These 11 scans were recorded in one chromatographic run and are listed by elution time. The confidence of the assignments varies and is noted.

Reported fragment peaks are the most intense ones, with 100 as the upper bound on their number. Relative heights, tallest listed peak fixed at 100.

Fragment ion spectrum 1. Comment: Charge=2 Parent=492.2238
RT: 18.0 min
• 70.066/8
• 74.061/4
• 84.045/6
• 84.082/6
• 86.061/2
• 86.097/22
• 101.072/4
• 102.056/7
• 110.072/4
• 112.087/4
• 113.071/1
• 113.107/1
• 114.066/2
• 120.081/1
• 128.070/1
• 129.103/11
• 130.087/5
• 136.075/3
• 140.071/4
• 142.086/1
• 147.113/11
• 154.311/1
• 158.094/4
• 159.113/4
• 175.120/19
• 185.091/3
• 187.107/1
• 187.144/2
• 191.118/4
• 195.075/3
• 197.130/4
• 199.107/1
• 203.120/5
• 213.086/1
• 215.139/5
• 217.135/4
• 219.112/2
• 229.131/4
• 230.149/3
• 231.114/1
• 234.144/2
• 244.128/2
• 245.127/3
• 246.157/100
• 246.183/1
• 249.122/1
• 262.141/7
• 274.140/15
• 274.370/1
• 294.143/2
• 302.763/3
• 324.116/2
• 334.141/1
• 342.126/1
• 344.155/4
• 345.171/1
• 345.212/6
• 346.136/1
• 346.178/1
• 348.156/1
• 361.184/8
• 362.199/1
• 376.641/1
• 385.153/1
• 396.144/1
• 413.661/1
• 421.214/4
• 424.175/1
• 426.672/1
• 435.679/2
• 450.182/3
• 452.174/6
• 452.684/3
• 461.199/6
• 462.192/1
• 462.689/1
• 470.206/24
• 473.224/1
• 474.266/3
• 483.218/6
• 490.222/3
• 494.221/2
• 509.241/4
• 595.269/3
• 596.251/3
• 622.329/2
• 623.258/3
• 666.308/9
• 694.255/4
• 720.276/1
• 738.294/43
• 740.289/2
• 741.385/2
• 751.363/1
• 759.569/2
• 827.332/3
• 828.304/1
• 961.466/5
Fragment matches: y1+ (175.120), y2+ (246.157), y3+ (361.184), y4+ (490.222), y6++ (385.153), y7++ (435.679), b2+ (215.139), b4+ (494.221), b5+ (623.258), b6+ (738.294), y1-NH3+ (158.094), y2-NH3+ (229.131), y3-NH3+ (344.155), y6-NH3++ (376.641), y7-H2O++ (426.672), b2-H2O+ (197.130), b6-H2O+ (720.276), a2+ (187.144), a5+ (595.269), p-H2O++ (483.218), T immonium (74.061), E-H2O immonium (84.045), L/I immonium (86.097), Q immonium (101.072), E immonium (102.056), R-NH3 immonium (112.087)
What it could be: {"LTQEEDAR with a sodium ion in place of a proton (+21.982 Da); the site is not settled": 0.90}
Observed mass: 982.433 Da

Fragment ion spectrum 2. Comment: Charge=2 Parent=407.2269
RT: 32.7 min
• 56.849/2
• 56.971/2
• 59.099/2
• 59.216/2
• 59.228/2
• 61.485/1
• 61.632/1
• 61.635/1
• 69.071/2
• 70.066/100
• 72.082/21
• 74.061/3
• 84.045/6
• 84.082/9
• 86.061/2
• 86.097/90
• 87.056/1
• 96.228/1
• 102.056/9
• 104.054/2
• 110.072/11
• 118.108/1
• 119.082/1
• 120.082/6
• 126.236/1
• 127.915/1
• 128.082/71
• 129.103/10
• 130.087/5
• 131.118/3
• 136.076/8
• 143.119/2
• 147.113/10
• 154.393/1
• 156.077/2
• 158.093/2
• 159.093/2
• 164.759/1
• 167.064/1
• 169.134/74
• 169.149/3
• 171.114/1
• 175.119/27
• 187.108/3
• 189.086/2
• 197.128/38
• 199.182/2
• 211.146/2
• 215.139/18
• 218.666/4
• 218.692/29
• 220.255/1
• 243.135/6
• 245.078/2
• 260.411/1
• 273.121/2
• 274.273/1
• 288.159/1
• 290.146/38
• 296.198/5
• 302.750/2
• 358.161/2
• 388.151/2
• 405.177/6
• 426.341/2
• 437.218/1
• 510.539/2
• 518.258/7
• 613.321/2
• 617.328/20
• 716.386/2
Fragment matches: y1+ (175.119), y2+ (290.146), y3+ (405.177), y4+ (518.258), y5+ (617.328), y6+ (716.386), b2+ (197.128), b3+ (296.198), y1-NH3+ (158.093), y2-NH3+ (273.121), y3-NH3+ (388.151), a2+ (169.134), P immonium (70.066), V immonium (72.082), L/I immonium (86.097)
What it could be: {"PVVLDDR": 0.99}
Modifications: none
Theoretical neutral mass: 812.4392 Da
Species: Drosophila melanogaster
Observed mass: 812.439 Da
Peptide ends: one end was not made by the enzyme

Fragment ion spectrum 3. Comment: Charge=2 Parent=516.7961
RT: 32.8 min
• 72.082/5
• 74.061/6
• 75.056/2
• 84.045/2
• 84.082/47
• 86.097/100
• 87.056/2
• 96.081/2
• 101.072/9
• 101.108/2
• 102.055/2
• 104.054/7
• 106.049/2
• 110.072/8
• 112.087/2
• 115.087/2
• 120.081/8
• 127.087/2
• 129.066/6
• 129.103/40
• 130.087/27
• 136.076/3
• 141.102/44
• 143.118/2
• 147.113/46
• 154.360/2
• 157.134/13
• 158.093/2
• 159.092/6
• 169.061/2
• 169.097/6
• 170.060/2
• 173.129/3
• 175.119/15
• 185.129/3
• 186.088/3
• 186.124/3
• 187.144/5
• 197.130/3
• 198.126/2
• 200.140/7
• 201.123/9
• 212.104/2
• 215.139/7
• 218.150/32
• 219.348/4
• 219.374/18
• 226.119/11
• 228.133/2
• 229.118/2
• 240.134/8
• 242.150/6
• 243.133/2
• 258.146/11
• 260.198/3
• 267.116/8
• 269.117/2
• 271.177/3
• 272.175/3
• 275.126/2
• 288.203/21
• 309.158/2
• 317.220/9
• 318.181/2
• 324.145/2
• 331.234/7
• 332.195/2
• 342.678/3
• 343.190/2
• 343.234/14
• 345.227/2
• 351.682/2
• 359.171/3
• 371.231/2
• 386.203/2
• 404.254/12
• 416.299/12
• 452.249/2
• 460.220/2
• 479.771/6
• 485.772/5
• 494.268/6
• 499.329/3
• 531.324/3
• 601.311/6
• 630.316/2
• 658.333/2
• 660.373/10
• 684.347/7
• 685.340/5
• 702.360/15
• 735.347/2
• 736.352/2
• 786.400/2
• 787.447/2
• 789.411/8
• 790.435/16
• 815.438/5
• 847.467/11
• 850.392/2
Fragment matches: y1+ (147.113), y2+ (218.150), y3+ (331.234), y8+ (847.467), b5+ (601.311), b6+ (702.360), b6++ (351.682), b7+ (815.438), y1-H2O+ (129.103), y1-NH3+ (130.087), y2-H2O+ (200.140), y2-NH3+ (201.123), b2-NH3+ (226.119), b6-H2O+ (684.347), b6-H2O++ (342.678), a7+ (787.447), int PNF (359.171), int PNFT (460.220), T immonium (74.061), K-NH3 immonium (84.082), L/I immonium (86.097), N immonium (87.056), K immonium (101.108), F immonium (120.081)
What it could be: {"K[Carbamidomethyl]GPNFTIAK": 0.70}
Observed mass: 1031.578 Da

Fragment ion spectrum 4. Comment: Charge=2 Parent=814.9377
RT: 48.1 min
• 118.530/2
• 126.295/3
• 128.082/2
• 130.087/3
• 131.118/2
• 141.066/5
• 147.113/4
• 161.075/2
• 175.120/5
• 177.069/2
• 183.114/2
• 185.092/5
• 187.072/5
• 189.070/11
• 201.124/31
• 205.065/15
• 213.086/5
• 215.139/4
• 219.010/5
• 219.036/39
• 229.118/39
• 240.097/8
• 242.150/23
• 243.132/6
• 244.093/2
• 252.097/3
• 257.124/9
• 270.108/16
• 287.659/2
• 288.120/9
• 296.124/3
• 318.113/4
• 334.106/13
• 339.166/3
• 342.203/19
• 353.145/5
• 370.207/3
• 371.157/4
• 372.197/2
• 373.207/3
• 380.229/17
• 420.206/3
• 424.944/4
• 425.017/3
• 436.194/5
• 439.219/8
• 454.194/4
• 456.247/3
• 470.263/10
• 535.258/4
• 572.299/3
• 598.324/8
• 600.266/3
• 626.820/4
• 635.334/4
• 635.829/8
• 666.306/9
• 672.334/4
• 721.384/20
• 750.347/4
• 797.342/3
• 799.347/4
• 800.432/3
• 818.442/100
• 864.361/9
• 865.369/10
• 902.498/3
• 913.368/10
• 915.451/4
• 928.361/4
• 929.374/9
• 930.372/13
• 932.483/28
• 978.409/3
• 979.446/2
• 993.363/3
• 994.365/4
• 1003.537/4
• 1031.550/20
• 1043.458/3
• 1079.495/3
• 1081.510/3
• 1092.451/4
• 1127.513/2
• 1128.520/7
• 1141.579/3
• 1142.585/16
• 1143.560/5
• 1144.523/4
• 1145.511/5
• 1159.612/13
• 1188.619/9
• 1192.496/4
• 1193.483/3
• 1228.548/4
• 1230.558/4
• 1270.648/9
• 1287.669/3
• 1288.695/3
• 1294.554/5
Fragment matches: y1+ (147.113), y3+ (439.219), y5+ (721.384), y6+ (818.442), y7+ (932.483), y8+ (1031.550), y9+ (1159.612), y10+ (1287.669), b2+ (229.118), b3+ (342.203), b4+ (470.263), b5+ (598.324), y1-NH3+ (130.087), y6-H2O+ (800.432), y7-NH3+ (915.451), y9-NH3+ (1142.585), y10-NH3+ (1270.648), y10-H2O++ (635.334), y10-NH3++ (635.829), a2+ (201.124), int LQ (242.150), int QQ (257.124), int LQQ (370.207), int PPK[Carbamidomethyl] (380.229), int PPK[Carbamidomethyl]YE (672.334)
What it could be: {"DLLQQVNPPK[Carbamidomethyl]YEK": 0.75}
Observed mass: 1627.861 Da

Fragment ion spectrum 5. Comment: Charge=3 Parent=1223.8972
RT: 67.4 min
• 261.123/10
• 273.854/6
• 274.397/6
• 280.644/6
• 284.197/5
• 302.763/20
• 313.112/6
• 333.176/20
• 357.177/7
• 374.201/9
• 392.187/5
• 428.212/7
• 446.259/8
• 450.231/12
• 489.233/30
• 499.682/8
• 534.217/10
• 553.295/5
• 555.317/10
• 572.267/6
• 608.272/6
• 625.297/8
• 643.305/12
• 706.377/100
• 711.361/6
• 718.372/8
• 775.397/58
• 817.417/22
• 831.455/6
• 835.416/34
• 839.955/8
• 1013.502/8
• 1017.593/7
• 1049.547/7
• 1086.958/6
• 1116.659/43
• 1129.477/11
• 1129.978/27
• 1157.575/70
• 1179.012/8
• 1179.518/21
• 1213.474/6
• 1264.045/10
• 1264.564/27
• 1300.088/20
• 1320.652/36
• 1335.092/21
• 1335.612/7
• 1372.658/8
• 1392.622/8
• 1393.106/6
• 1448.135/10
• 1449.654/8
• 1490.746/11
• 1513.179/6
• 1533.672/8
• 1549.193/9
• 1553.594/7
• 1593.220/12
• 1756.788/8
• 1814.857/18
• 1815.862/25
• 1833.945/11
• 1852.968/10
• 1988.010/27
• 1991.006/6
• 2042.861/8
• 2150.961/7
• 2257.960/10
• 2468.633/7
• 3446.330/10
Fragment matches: y3+ (333.176), y4+ (446.259), y6+ (706.377), y7+ (835.416), y9+ (1049.547), y11+ (1372.658), y14+ (1756.788), y17+ (2042.861), y20+ (2257.960), y20++ (1129.477), y21++ (1179.012), y23++ (1264.045), y25++ (1335.092), y26++ (1392.622), y28++ (1513.179), b3+ (357.177), b5+ (572.267), b6+ (643.305), y7-H2O+ (817.417), y27-NH3++ (1448.135), b6-H2O+ (625.297), int ALQD (428.212), int PYID (489.233), y20++ isotope (1129.978), y21++ isotope (1179.518)
What it could be: {"LENQSALQDAAGLVSGAGNDSHC[Carbamidomethyl]YC[Carbamidomethyl]TIEPYIDAK selected as M+2": 0.85}
Modifications: carbamidomethylation on C23 and carbamidomethylation on C25
Theoretical neutral mass: 3666.6566 Da
Species: Drosophila melanogaster
Observed mass: 3668.670 Da (M+2 peak)

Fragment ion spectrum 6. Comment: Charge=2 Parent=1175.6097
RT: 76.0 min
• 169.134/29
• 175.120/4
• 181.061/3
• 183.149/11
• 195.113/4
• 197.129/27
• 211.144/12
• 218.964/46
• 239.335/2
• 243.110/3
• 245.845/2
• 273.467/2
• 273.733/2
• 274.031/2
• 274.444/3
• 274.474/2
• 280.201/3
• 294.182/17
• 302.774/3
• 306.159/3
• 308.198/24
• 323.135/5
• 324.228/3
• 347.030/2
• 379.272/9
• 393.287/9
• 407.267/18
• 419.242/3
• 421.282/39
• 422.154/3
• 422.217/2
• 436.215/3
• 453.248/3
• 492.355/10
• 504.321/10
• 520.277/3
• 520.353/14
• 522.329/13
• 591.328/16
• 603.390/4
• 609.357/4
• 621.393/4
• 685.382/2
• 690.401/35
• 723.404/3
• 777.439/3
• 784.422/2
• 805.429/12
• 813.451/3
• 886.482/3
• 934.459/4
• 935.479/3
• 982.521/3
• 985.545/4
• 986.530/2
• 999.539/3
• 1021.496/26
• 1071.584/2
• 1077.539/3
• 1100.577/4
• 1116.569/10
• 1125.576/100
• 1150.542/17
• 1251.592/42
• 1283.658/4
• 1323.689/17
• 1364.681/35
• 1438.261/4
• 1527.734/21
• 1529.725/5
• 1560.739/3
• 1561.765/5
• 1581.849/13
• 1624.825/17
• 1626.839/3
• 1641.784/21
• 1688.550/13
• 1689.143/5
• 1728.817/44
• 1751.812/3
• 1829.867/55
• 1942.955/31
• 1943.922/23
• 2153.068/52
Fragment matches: y1+ (175.120), y2+ (306.159), y3+ (419.242), y5+ (591.328), y6+ (690.401), y7+ (805.429), y8+ (934.459), y9+ (1021.496), y10+ (1150.542), y11+ (1251.592), y12+ (1364.681), y13+ (1527.734), y14+ (1641.784), y15+ (1728.817), y16+ (1829.867), y17+ (1942.955), y19+ (2153.068), y20++ (1125.576), b2+ (197.129), b3+ (294.182), b4+ (407.267), b5+ (520.353), b6+ (621.393), b9+ (985.545), y20-H2O++ (1116.569), b6-H2O+ (603.390), a2+ (169.134), a4+ (379.272), a5+ (492.355), int PI-CO (183.149), int PP (195.113), int PI (211.144), int PPI (308.198), int PIL (324.228), int PPIL (421.282), int PPILT (522.329)
What it could be: {"VPPILTSNYLTESEDVATLMR selected as M+1": 0.99}
Modifications: none
Theoretical neutral mass: 2348.1934 Da
Observed mass: 2349.205 Da (M+1 peak)

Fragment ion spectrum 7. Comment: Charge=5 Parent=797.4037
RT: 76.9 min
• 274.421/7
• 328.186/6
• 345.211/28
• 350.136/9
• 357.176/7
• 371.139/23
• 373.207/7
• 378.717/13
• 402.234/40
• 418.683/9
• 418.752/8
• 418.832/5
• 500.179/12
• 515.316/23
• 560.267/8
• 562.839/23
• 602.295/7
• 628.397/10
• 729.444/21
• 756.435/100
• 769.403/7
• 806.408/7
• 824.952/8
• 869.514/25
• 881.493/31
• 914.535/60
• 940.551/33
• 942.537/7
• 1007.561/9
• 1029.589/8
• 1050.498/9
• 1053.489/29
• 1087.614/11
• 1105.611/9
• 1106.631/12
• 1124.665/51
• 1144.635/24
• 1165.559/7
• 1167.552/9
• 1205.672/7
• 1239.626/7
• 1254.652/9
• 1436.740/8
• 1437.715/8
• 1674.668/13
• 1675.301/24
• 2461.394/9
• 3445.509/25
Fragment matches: y3+ (345.211), y4+ (402.234), y5+ (515.316), y6+ (628.397), y7+ (729.444), y9+ (914.535), y11+ (1124.665), y11++ (562.839), y3-NH3+ (328.186), b3-H2O+ (371.139), b4-H2O+ (500.179), int QEV (357.176)
What it could be: {"EMQEVESNLQEVVFDHLHATAYQGTPLGQTILGPTK selected as M+2": 0.55}
Observed mass: 3981.982 Da (M+2 peak)

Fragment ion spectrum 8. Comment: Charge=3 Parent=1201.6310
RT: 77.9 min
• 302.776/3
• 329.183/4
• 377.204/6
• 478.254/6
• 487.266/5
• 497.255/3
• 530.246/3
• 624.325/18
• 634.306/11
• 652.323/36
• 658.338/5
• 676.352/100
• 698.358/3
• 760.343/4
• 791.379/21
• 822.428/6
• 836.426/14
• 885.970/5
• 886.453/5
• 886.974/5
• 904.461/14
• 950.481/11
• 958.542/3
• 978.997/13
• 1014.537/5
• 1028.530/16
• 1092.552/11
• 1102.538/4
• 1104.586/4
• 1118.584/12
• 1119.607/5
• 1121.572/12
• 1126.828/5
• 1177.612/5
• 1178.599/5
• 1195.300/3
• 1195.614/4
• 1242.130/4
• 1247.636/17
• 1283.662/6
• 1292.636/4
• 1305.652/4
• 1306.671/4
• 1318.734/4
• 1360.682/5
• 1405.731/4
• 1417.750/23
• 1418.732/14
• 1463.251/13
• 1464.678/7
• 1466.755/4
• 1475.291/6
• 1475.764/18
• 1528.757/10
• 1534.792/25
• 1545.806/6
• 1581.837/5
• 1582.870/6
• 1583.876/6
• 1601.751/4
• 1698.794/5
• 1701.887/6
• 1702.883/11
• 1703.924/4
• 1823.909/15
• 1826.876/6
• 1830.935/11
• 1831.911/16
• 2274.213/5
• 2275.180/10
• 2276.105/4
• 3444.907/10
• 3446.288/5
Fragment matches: y3+ (377.204), y4+ (478.254), y6+ (676.352), y7+ (791.379), y8+ (904.461), y10+ (1118.584), y11+ (1247.636), y11++ (624.325), y13+ (1417.750), y14+ (1545.806), y16+ (1701.887), y17+ (1830.935), y27++ (1475.291), b4+ (329.183), b6+ (652.323), b10+ (1104.586), b12+ (1318.734), b14+ (1534.792), b15++ (836.426), b16++ (885.970), b17++ (950.481), b18++ (978.997), b19++ (1028.530), b20++ (1092.552), b22++ (1177.612), b23++ (1242.130), b24++ (1292.636), b26++ (1405.731), b27++ (1463.251), y6-H2O+ (658.338), y8-H2O+ (886.453), y14-NH3+ (1528.757), y27-NH3++ (1466.755), b5-H2O+ (497.255), b6-H2O+ (634.306), b24-H2O++ (1283.662), p-NH3+++ (1195.300), int PTTTE (530.246), y16+ isotope (1702.883)
What it could be: {"ATVGWHPEILTLTDHVEGVQGIETLLDPTTTEK selected as M+2": 0.99}
Modifications: none
Theoretical neutral mass: 3599.8359 Da
Observed mass: 3601.871 Da (M+2 peak)

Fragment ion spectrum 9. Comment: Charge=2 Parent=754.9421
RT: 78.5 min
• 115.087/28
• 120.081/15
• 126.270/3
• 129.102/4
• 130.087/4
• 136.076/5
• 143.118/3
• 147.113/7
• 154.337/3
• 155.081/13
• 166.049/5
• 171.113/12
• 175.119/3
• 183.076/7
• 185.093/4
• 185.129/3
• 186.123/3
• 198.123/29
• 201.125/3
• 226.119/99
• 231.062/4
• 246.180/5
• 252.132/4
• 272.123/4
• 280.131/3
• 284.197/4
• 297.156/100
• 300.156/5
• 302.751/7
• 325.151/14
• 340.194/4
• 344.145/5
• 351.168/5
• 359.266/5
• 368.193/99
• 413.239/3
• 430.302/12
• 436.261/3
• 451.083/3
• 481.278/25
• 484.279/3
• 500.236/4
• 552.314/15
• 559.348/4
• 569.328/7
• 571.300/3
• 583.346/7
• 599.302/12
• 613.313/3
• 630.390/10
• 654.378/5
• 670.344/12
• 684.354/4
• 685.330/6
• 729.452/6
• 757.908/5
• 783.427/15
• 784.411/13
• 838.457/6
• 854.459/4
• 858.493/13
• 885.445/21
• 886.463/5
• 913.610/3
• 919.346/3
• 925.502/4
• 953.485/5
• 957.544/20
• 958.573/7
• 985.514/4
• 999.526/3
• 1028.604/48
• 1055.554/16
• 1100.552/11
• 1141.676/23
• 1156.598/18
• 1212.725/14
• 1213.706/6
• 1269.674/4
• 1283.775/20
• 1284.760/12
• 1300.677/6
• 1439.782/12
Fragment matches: y1+ (147.113), y2+ (246.180), y3+ (359.266), y4+ (430.302), y5+ (559.348), y6+ (630.390), y7+ (729.452), y8+ (858.493), y10+ (1028.604), y11+ (1141.676), y12+ (1212.725), b2+ (226.119), b3+ (297.156), b4+ (368.193), b5+ (481.278), b6+ (552.314), y1-H2O+ (129.102), y1-NH3+ (130.087), b3-NH3+ (280.131), b4-NH3+ (351.168), a2+ (198.123), int AV-CO (143.118), int AV (171.113), int AI (185.129), int AEA (272.123), int IAV (284.197), int AVE (300.156), int IAVE (413.239)
What it could be: {"[Delta:H(2)C(2)]-AQAAIAVEVAEALVK": 0.90}
Modifications: an acetaldehyde adduct on the N-terminus
Theoretical neutral mass: 1507.8610 Da
Species: Drosophila melanogaster
Observed mass: 1507.870 Da

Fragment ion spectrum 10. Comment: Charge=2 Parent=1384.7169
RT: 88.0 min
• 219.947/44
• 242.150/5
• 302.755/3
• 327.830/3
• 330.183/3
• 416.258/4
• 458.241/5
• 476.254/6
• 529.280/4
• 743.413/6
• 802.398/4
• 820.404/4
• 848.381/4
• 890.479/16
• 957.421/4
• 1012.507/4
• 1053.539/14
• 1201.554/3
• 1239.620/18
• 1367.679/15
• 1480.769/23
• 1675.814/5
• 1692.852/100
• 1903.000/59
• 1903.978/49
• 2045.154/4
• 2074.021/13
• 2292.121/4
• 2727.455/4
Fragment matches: y3+ (416.258), y6+ (743.413), y7+ (890.479), y8+ (1053.539), y9+ (1239.620), y10+ (1367.679), y11+ (1480.769), y13+ (1692.852), y15+ (1903.000), y17+ (2074.021), y19+ (2292.121), b4+ (476.254), y13-NH3+ (1675.814), b3-H2O+ (330.183), b4-H2O+ (458.241), b8-NH3+ (848.381), int IQ (242.150)
What it could be: {"FSIQFAGNPIPDIQWYFNNVQLR selected as M+1": 0.90}
Modifications: none
Theoretical neutral mass: 2766.3918 Da
Species: Drosophila melanogaster
Observed mass: 2767.419 Da (M+1 peak)

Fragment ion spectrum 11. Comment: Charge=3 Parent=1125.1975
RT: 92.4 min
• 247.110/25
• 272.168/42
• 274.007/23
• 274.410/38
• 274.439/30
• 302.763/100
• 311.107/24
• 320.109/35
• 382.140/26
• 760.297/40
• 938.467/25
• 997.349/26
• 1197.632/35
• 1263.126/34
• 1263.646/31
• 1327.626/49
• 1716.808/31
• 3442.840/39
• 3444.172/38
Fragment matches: y7+ (938.467), y10+ (1327.626), y13+ (1716.808), b3+ (320.109), int YM[Oxidation]A (382.140)
What it could be: {"MGMYM[Oxidation]AFPVTLFHLFNQPEYFEEWVTK selected as M+2": 0.50, "MGMYM[Oxidation]AFPVTLFHLFN[Deamidated]QPEYFEEWVTK selected as M+1": 0.05}
The extra dalton could be deamidation or an isotope peak.
Observed mass: 3372.571 Da (M+2 peak)

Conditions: The specimen is from Drosophila melanogaster. The sample: material: flight muscle. Proteolysis was carried out with trypsin. Instrument = Q Exactive HF; fragmentation = HCD.